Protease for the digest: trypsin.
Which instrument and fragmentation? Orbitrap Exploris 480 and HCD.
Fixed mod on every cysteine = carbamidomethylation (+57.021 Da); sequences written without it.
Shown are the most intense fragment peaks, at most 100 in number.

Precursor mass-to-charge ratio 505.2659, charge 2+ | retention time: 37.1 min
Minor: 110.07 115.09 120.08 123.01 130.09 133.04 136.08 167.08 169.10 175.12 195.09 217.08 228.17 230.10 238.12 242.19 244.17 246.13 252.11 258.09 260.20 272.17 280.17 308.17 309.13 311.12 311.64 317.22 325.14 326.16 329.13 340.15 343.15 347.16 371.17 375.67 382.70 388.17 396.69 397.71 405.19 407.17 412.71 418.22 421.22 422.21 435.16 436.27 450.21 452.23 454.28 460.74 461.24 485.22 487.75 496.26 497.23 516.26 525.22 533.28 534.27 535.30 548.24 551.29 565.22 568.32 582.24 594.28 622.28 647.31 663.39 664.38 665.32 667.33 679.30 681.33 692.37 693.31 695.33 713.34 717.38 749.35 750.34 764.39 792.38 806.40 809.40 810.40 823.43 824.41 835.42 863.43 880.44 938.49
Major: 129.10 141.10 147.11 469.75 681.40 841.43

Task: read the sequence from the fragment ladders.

The uncharged mass of the precursor at m/z 505.2659 (2+) is 1008.517 Da.

y series, C-terminal residue first, counted from water plus a proton (19.018):
y1 147.11: +128.09 = K
y2 260.20: +113.09 = L/I
y3 317.22: +57.02 = G
y4 454.28: +137.06 = H
y5 568.32: +114.04 = N
y6 681.40: +113.08 = L/I
y7 841.43: +160.03 = C(+57.02)
y8 938.49: +97.06 = P
Gap between the last y ion and the whole peptide (MH+): 71.03 = A

The b ladder begins at 1.007 (a proton) and is read from the N-terminus:
b2 169.10: +168.09 = possibly A + P (order not shown)
b3 329.13: +160.03 = C(+57.02)
b(n) 693.31: +364.18 = an unassigned stretch
b(n) 750.34: +57.03 = G
b(n) 863.43: +113.09 = L/I
MH+ minus water minus the last b ion: 128.08 = K

APCINHGLK matches; calculated mass 1008.517 Da. The masses do not tell L from I, so that choice is not read from the ladders.

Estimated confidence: 99%
Fragment matches: imm(H) at 110.07, y1-H2O at 129.10, y1-NH3 at 130.09, imm(C(cam)) at 133.04, a2 at 141.10, y1 at 147.11, b2 at 169.10, int HG at 195.09, int PC-CO at 230.10, y2-H2O at 242.19, int NH at 252.11, int PC at 258.09, y2 at 260.20, int HGL at 308.17, int NHG at 309.13, b3-H2O at 311.12, y3 at 317.22, b3 at 329.13, b6++ at 347.16, int PCI at 371.17, b7++ at 375.67, int CIN at 388.17, y7-NH3++ at 412.71, y7++ at 421.22, int INHG at 422.21, y4-H2O at 436.27, y4 at 454.28, y8-NH3++ at 461.24, y8++ at 469.75, int PCIN at 485.22, p-H2O++ at 496.26, int CINH at 525.22, y5-NH3 at 551.29, y5 at 568.32, int PCINH at 622.28, y6-NH3 at 664.38, a6 at 665.32, int PCINHG at 679.30, y6 at 681.40, b6 at 693.31, b7 at 750.34, y7-NH3 at 824.41, a8 at 835.42, y7 at 841.43, b8 at 863.43, y8 at 938.49